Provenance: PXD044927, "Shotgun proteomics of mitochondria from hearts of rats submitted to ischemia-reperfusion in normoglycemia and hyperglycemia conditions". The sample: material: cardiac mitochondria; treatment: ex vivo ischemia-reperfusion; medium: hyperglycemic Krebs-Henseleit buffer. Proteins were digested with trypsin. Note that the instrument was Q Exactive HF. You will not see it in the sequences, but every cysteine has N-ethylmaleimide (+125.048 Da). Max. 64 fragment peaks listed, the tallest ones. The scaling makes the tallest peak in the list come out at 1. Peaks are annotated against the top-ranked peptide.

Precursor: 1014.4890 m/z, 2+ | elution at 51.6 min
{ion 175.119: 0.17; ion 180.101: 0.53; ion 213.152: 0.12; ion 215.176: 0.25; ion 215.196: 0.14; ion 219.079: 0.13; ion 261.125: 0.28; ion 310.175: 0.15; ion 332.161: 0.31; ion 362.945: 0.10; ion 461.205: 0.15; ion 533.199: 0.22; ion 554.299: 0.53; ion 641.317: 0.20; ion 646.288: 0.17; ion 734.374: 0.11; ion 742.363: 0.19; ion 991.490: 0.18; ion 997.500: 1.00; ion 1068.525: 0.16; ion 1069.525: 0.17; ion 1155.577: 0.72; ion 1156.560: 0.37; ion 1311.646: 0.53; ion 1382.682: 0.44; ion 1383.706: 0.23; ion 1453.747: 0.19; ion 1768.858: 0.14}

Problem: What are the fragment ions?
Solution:
y2 +YK: 310.18
y4 +PF: 554.30
y5 +S: 641.32
y6 +T: 742.36
y9 +PSA: 997.50
y10 +A: 1068.53
y11 +S: 1155.58
y13 +GV: 1311.65
y14 +A: 1382.68
y15 +A: 1453.75
b2 +IM(+15.99): 261.13
b3 +A: 332.16
b4 +E: 461.21
b6 +NA: 646.29
internal-M(+15.99)A: 219.08
y10 13C: 1069.53

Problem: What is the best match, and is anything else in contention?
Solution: IM(+15.99)AENAAGVSAPSATSPFYK
Conf.: 99%

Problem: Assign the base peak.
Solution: The identity of the m/z 997.500 peak is y9: the last 9 residues (PSATSPFYK), charge 1+.